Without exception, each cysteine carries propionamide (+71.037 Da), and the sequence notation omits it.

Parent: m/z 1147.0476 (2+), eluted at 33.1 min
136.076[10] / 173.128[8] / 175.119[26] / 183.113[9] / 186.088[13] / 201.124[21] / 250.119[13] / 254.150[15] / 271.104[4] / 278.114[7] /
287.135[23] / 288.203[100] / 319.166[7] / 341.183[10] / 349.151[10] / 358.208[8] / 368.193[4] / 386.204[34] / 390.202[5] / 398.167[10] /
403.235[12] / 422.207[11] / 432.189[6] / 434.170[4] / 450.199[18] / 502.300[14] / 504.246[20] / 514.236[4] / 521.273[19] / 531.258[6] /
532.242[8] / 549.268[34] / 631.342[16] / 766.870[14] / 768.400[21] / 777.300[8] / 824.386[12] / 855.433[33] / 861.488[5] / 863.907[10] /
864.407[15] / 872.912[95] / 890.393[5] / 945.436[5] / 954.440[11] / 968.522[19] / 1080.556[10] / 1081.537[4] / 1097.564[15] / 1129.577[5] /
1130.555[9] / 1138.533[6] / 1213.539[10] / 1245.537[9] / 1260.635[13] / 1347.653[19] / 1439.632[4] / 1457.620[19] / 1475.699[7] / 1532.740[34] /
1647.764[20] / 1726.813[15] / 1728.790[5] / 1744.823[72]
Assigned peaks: [(288.203, "y2"), (872.912, "y15++"), (1744.823, "y15"), (1532.740, "y13"), (549.268, "b5"), (386.204, "b4"), (855.433, "y7"), (175.119, "y1"), (287.135, "int(TAN)"), (768.400, "y6"), (201.124, "b2"), (1647.764, "y14"), (1347.653, "y11"), (521.273, "a5"), (968.522, "y8"), (450.199, "int(TANY)"), (631.342, "y5"), (254.150, "b3-H2O"), (1097.564, "y9"), (1726.813, "y15-H2O"), (864.407, "y15-NH3++"), (766.870, "y13++"), (502.300, "y4"), (1260.635, "y10"), (250.119, "int(NY-CO)"), (186.088, "int(AN)"), (403.235, "y3"), (824.386, "y14++"), (954.440, "y16++"), (398.167, "int(PDGQ)"), (863.907, "y15-H2O++"), (136.076, "imm. Y"), (349.151, "int(ANY)"), (183.113, "b2-H2O"), (532.242, "b5-NH3"), (173.128, "a2"), (358.208, "a4"), (278.114, "int(NY)"), (1138.533, "prec-NH3++"), (531.258, "b5-H2O"), (945.436, "y16-H2O++"), (368.193, "b4-H2O")]
Best match: VTANYPDGQSYELSHEVDLR, probability 99%
Modifications: none; Error: +6.4 ppm; Matched intensity: 84%; Backbone bonds with an ion: 16 of 19; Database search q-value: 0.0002; Order not shown by the fragments: V1-T2, A3-N4, G8-Q9

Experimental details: The protease here was trypsin. Source instrument: Q Exactive.